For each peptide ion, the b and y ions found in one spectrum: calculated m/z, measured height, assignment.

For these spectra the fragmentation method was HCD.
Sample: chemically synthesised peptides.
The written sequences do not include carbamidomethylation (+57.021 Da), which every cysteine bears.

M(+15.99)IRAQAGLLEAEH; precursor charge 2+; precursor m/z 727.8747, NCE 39
<156.077, 1.00> <y1>
<261.127, 0.01> <b2>
<285.119, 0.08> <y2>
<344.184, 0.02> <b6^2>
<356.156, 0.07> <y3>
<372.695, 0.03> <b7^2>
<417.228, 0.01> <b3>
<429.237, 0.02> <b8^2>
<485.199, 0.03> <y4>
<485.779, 0.01> <b9^2>
<488.265, 0.01> <b4>
<550.300, 0.01> <b10^2>
<598.283, 0.01> <y5>
<616.324, 0.01> <b5>
<654.357, 0.01> <y12^2>
<687.361, 0.01> <b6>
<744.382, 0.10> <b7>
<768.389, 0.01> <y7>
<857.466, 0.13> <b8>
<970.550, 0.03> <b9>
<1038.521, 0.01> <y10>
<1099.593, 0.03> <b10>
<1170.630, 0.01> <b11>
<1299.673, 0.01> <b12>

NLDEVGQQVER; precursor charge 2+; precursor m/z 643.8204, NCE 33
<175.119, 0.28> <y1>
<228.134, 0.56> <b2>
<304.162, 0.12> <y2>
<343.161, 0.24> <b3>
<403.230, 0.10> <y3>
<408.222, 0.01> <y7^2>
<472.204, 0.19> <b4>
<531.289, 0.12> <y4>
<571.272, 0.02> <b5>
<586.799, 0.03> <y10^2>
<628.294, 0.01> <b6>
<659.347, 0.11> <y5>
<716.369, 1.00> <y6>
<815.437, 0.40> <y7>
<944.480, 0.31> <y8>
<983.479, 0.03> <b9>
<1059.506, 0.77> <y9>
<1172.591, 0.02> <y10>

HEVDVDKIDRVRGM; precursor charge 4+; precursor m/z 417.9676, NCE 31
<150.058, 0.28> <y1>
<207.080, 0.02> <y2>
<267.109, 0.32> <b2>
<309.679, 0.14> <y5^2>
<325.524, 0.05> <y8^3>
<363.866, 0.10> <y9^3>
<366.177, 0.16> <b3>
<367.192, 0.04> <y6^2>
<396.889, 0.23> <y10^3>
<423.734, 0.38> <y7^2>
<481.204, 0.80> <b4>
<487.782, 0.67> <y8^2>
<545.295, 1.00> <y9^2>
<580.273, 0.09> <b5>
<594.830, 0.10> <y10^2>
<618.350, 0.04> <y5>
<652.343, 0.18> <y11^2>
<653.841, 0.04> <b11^2>
<695.299, 0.07> <b6>

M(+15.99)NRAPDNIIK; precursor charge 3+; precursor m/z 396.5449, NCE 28
<147.113, 1.00> <y1>
<187.144, 0.03> <y3^2>
<209.597, 0.64> <b3^2>
<244.166, 0.02> <y4^2>
<245.116, 0.22> <b4^2>
<260.197, 0.86> <y2>
<262.086, 0.05> <b2>
<293.642, 0.03> <b5^2>
<350.205, 0.37> <y6^2>
<351.155, 0.09> <b6^2>
<373.281, 0.23> <y3>
<385.724, 0.01> <y7^2>
<408.177, 0.26> <b7^2>
<418.187, 0.60> <b3>
<463.775, 0.32> <y8^2>
<464.719, 0.06> <b8^2>
<487.324, 0.59> <y4>
<489.224, 0.54> <b4>
<520.796, 0.78> <y9^2>
<602.351, 0.49> <y5>
<699.404, 0.70> <y6>
<701.304, 0.11> <b6>
<770.441, 0.06> <y7>
<815.346, 0.30> <b7>
<928.431, 0.11> <b8>

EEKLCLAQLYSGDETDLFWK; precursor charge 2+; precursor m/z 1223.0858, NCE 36
<147.113, 0.34> <y1>
<259.092, 0.20> <b2>
<333.192, 1.00> <y2>
<480.261, 0.51> <y3>
<500.271, 0.52> <b4>
<593.345, 0.41> <y4>
<660.302, 0.17> <b5>
<773.386, 0.18> <b6>
<809.419, 0.36> <y6>
<938.462, 0.25> <y7>
<1110.510, 0.16> <y9>
<1197.542, 0.15> <y10>

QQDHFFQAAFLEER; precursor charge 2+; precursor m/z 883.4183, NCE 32
<175.119, 0.36> <y1>
<257.124, 0.03> <b2>
<304.162, 0.49> <y2>
<372.151, 0.06> <b3>
<433.204, 0.13> <y3>
<466.206, 0.01> <b7^2>
<509.210, 0.08> <b4>
<537.244, 0.02> <b9^2>
<546.288, 0.16> <y4>
<656.279, 0.08> <b5>
<693.357, 0.23> <y5>
<697.846, 0.15> <y11^2>
<755.360, 0.05> <y12^2>
<764.394, 0.31> <y6>
<803.347, 0.09> <b6>
<819.389, 0.02> <y13^2>
<835.431, 0.51> <y7>
<931.406, 0.03> <b7>
<963.489, 0.47> <y8>
<1002.443, 0.02> <b8>
<1073.480, 0.04> <b9>
<1110.558, 1.00> <y9>
<1220.548, 0.02> <b10>
<1257.626, 0.66> <y10>
<1394.685, 0.20> <y11>
<1509.712, 0.15> <y12>
<1591.718, 0.01> <b13>

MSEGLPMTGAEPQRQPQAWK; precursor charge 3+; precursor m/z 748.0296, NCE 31
<147.113, 0.05> <y1>
<219.080, 0.09> <b2>
<333.192, 0.08> <y2>
<348.122, 0.02> <b3>
<404.229, 0.04> <y3>
<405.144, 0.08> <b4>
<518.228, 0.04> <b5>
<569.809, 0.03> <y9^2>
<629.341, 0.07> <y5>
<634.331, 0.01> <y10^2>
<698.360, 0.05> <y12^2>
<748.884, 0.28> <y13^2>
<814.404, 0.05> <y14^2>
<862.930, 1.00> <y15^2>
<919.473, 0.03> <y16^2>
<947.983, 0.12> <y17^2>
<1012.505, 0.07> <y18^2>
<1056.021, 0.07> <y19^2>
<1138.612, 0.12> <y9>
<1395.713, 0.02> <y12>
<1496.760, 0.02> <y13>

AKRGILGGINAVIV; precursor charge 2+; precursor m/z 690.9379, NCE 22
<118.086, 0.01> <y1>
<231.170, 0.10> <y2>
<330.239, 0.01> <y3>
<433.782, 0.01> <b9^2>
<490.804, 0.02> <b10^2>
<515.319, 0.01> <y5>
<526.322, 0.19> <b11^2>
<575.856, 1.00> <b12^2>
<632.398, 1.00> <b13^2>
<639.430, 0.02> <b6>
<866.557, 0.02> <b9>
<980.600, 0.01> <b10>
<1051.637, 0.01> <b11>
<1150.705, 0.06> <b12>

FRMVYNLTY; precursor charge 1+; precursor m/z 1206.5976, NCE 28
<283.129, 0.07> <y2>
<304.177, 0.40> <b2>
<396.213, 0.05> <y3>
<435.217, 0.23> <b3>
<510.256, 0.06> <y4>
<534.286, 0.27> <b4>
<673.319, 0.13> <y5>
<697.349, 0.29> <b5>
<811.392, 0.44> <b6>
<924.476, 0.50> <b7>
<1025.524, 1.00> <b8>
<1059.529, 0.10> <y8>

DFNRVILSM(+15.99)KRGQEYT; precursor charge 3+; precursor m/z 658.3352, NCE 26
<120.066, 0.59> <y1>
<263.103, 0.05> <b2>
<267.127, 0.03> <b4^2>
<283.129, 0.53> <y2>
<316.661, 0.15> <b5^2>
<373.203, 0.20> <b6^2>
<412.171, 0.03> <y3>
<429.745, 0.17> <b7^2>
<473.261, 0.07> <b8^2>
<514.745, 0.06> <y8^2>
<533.247, 0.09> <b4>
<546.779, 0.06> <b9^2>
<558.261, 0.15> <y9^2>
<614.803, 0.07> <y10^2>
<632.315, 0.44> <b5>
<688.877, 0.10> <b11^2>
<717.388, 0.13> <b12^2>
<745.399, 0.48> <b6>
<753.353, 0.05> <y6>
<781.417, 0.27> <b13^2>
<845.938, 1.00> <b14^2>
<855.951, 0.04> <y14^2>
<858.483, 0.23> <b7>
<881.448, 0.08> <y7>
<927.470, 0.69> <b15^2>
<945.515, 0.07> <b8>
<1092.551, 0.05> <b9>
<1115.515, 0.06> <y9>

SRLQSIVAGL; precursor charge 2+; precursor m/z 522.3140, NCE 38
<132.102, 0.73> <y1>
<189.123, 0.87> <y2>
<244.140, 0.06> <b2>
<260.160, 0.15> <y3>
<286.661, 0.05> <b5^2>
<343.203, 0.02> <b6^2>
<357.224, 0.05> <b3>
<359.229, 0.02> <y4>
<392.737, 0.01> <b7^2>
<428.256, 0.01> <b8^2>
<485.283, 0.13> <b4>
<572.315, 0.57> <b5>
<685.399, 1.00> <b6>
<784.468, 0.72> <b7>
<855.505, 0.31> <b8>
<912.526, 0.29> <b9>